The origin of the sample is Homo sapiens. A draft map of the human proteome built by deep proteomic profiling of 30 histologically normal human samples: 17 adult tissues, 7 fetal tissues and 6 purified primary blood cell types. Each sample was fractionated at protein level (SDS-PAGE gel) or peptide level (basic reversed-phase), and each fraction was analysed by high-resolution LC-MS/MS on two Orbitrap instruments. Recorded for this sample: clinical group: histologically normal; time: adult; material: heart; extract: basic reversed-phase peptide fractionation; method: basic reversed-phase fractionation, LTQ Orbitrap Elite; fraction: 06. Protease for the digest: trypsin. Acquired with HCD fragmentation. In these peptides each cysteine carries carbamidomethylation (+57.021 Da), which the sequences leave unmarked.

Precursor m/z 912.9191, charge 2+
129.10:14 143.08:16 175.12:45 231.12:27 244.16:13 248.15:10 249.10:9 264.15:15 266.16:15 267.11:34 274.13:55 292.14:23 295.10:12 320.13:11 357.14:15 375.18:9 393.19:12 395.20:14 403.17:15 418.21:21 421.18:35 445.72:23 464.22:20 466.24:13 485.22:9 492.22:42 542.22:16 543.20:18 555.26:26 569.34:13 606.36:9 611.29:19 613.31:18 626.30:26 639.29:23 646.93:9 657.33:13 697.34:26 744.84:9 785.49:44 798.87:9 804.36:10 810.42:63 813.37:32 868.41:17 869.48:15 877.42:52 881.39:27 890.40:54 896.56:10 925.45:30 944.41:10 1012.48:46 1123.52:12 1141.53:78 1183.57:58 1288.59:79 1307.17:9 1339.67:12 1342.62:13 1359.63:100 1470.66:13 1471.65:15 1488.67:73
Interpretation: [+43.0058]-RHEAFESDLAAHQDR, 90%
Elemental formula: C75H113N27O27
Theoretical neutral mass: 1823.8299 Da
Precursor error: -3.4 ppm
Explained intensity: 47%
Organism: Homo sapiens
Precursor neutral mass: 1823.824 Da
Peak identities:
143.08	internal-AA
175.12	y1+
249.10	internal-HE-H2O
267.11	internal-HE
418.21	y3+
555.26	y4+
626.30	y5+
697.34	y6+
744.84	y13++
804.36	y14-H2O++
810.42	y7+
813.37	b6+
925.45	y8+
1012.48	y9+
1123.52	y10-H2O+
1141.53	y10+
1288.59	y11+
1359.63	y12+
1470.66	y13-H2O+
1471.65	y13-NH3+
1488.67	y13+